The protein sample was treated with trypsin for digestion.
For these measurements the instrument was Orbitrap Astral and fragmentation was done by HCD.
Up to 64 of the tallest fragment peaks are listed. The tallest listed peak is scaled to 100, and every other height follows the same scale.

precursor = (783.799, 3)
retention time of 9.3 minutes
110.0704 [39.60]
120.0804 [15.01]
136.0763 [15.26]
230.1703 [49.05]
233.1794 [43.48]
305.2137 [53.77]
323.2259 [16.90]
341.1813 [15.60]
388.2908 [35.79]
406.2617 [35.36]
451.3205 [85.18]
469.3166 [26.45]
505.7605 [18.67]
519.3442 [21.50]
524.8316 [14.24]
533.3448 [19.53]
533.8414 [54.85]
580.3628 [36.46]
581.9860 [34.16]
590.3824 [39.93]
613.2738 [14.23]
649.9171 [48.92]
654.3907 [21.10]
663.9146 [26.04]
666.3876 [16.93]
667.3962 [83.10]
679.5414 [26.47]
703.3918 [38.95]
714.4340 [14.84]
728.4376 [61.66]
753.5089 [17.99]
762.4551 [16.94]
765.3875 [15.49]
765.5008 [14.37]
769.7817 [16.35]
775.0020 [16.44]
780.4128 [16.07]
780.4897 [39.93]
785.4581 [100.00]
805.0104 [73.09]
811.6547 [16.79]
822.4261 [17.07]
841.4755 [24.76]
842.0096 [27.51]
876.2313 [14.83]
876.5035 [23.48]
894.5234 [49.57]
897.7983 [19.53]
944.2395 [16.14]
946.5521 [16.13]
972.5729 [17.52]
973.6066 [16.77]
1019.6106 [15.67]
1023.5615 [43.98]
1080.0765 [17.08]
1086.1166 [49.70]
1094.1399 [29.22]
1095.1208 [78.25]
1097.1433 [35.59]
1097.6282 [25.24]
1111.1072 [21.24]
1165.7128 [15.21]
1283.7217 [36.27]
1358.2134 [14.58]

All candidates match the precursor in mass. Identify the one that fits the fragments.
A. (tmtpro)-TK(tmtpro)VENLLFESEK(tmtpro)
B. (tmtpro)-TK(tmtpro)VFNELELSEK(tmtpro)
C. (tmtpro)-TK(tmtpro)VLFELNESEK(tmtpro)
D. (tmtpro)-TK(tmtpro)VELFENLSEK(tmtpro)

(tmtpro)-TK(tmtpro)VELFENLSEK(tmtpro), choice D. Matching the b and y ions to the spectrum gives 9 for A, 9 for B, 9 for C and 16 for D.

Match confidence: 0.99
Marked peaks:
120.0804 immonium F
305.2137 cleaved tag
406.2617 b1
451.3205 y1
469.3166 b3²⁺
524.8316 b4-H2O²⁺
533.8414 b4²⁺
580.3628 y2
590.3824 b5²⁺
663.9146 b6²⁺
667.3962 y3
728.4376 b7²⁺
780.4897 y4
785.4581 b8²⁺
842.0096 b9²⁺
876.5035 y5-H2O
894.5234 y5
972.5729 y11²⁺
1023.5615 y6
1283.7217 y8